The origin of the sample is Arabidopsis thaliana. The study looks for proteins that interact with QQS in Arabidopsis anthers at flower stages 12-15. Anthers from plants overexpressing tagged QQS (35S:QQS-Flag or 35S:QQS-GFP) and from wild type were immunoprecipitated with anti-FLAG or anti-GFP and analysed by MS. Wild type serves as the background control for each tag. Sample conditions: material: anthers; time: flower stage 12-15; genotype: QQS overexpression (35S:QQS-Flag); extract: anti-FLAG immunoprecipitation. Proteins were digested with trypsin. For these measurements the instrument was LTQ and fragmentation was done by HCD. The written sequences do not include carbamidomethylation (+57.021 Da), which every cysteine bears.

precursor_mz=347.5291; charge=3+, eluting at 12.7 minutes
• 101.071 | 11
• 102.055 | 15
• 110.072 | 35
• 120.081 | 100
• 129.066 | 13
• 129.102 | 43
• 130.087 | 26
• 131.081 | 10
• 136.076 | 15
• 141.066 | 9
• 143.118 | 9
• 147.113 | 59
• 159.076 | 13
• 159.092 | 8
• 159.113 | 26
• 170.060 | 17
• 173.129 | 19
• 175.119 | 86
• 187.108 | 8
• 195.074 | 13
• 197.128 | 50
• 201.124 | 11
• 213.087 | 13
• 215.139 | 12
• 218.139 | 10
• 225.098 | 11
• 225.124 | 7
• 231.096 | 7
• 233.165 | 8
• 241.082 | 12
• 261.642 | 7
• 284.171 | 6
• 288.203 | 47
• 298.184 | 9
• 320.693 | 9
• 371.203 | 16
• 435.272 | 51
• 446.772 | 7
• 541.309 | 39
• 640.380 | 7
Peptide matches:
1. ELASVGISHK | 0.99
PTMs: none
Chemical formula: C45H77N13O15
Precursor error: -0.7 ppm
Precursor neutral mass: 1039.565 Da
Labelled peaks: 102.055 -> a1, 110.072 -> immonium H, 129.102 -> y1-H2O, 130.087 -> y1-NH3, 147.113 -> y1, 215.139 -> a2, 225.124 -> b2-H2O, 284.171 -> y2, 320.693 -> y6(2+), 371.203 -> y3, 541.309 -> y5, 640.380 -> y6